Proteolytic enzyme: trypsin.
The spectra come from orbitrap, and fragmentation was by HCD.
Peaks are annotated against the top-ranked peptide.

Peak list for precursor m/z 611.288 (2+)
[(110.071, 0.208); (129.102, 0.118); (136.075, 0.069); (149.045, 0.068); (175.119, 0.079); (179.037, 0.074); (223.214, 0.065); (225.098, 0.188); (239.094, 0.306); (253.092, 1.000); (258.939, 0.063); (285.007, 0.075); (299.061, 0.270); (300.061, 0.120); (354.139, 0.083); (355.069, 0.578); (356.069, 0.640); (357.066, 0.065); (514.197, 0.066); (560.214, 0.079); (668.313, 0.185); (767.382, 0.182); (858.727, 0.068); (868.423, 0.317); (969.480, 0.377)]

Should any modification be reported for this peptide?
None to report.

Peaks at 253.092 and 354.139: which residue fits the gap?
The spacing comes out at 101.047. That corresponds to threonine (T), residue mass 101.048.

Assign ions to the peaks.
175.12,y1
668.31,y5
767.38,y6
868.42,y7
969.48,y8
253.09,b2
354.14,b3
225.10,a2
110.07,immonium H
136.08,immonium Y

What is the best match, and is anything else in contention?
DHTTVMYAQR, 0.99

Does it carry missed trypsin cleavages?
There are none.

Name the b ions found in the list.
b2 and b3.